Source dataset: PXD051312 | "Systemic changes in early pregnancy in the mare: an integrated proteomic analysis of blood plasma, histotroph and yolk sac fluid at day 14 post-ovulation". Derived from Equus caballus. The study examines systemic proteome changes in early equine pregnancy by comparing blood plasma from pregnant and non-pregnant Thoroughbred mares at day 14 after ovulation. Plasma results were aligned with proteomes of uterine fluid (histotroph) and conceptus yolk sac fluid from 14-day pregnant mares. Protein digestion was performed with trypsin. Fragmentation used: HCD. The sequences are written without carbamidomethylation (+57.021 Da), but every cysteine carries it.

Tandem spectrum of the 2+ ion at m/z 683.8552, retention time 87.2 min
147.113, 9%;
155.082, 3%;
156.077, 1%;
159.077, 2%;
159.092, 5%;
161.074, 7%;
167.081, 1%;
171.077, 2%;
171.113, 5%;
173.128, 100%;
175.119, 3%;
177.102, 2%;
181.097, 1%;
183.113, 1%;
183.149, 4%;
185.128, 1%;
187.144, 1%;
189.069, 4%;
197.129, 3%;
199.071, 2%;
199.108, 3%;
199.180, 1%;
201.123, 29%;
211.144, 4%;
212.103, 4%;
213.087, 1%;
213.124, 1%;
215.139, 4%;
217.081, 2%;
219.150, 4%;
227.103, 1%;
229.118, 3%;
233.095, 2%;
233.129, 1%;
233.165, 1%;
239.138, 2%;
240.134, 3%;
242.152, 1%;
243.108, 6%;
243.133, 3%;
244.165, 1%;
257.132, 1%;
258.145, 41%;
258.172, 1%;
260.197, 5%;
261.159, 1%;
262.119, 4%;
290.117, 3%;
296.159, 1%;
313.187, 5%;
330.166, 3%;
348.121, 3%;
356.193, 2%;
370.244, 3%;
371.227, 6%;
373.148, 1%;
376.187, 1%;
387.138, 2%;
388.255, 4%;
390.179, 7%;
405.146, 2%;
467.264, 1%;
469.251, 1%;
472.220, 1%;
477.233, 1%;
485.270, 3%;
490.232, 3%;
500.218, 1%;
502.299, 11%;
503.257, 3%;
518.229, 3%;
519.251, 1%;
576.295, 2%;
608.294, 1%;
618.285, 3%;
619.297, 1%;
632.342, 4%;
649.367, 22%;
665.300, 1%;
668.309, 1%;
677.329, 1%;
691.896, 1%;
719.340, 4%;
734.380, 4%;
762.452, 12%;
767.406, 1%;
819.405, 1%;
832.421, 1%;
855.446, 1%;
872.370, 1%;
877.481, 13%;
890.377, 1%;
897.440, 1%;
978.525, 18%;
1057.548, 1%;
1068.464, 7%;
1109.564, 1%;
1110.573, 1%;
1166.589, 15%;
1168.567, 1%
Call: SLGMTDIFNQIK
Confidence in the match: almost certain, 99%
Molecular formula: C60H99N15O19S
Mass error: -0.3 ppm
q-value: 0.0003
From protein: Serpin B7 (SERPINB11, F6YAV2)
Residues: 344-355
Protein's organism: Equus caballus
Residues whose order the peaks leave open: S1-L2
Ion assignments:
| m/z | ion |
|---|---|
| 147.113 | y1 |
| 161.074 | internal GM-CO |
| 171.113 | internal LG |
| 173.128 | a2 |
| 183.113 | b2-H2O |
| 189.069 | internal GM |
| 199.071 | internal TD-H2O |
| 201.123 | b2 |
| 217.081 | internal TD |
| 229.118 | internal DI |
| 233.095 | internal MT |
| 233.165 | internal IF-CO |
| 240.134 | b3-H2O |
| 242.152 | internal QI |
| 243.108 | internal NQ |
| 258.145 | b3 |
| 260.197 | y2 |
| 261.159 | internal IF |
| 262.119 | internal FN |
| 290.117 | internal GMT |
| 330.166 | internal TDI |
| 348.121 | internal MTD |
| 356.193 | internal NQI |
| 370.244 | y3-H2O |
| 371.227 | y3-NH3 |
| 376.187 | internal DIF |
| 388.255 | y3 |
| 390.179 | internal FNQ |
| 405.146 | internal GMTD |
| 472.220 | b5-H2O |
| 477.233 | internal TDIF |
| 485.270 | y4-NH3 |
| 490.232 | b5 |
| 502.299 | y4 |
| 503.257 | internal IFNQ |
| 632.342 | y5-NH3 |
| 649.367 | y5 |
| 762.452 | y6 |
| 877.481 | y7 |
| 978.525 | y8 |
| 1109.564 | y9 |
| 1110.573 | y9 iso1 |
| 1166.589 | y10 |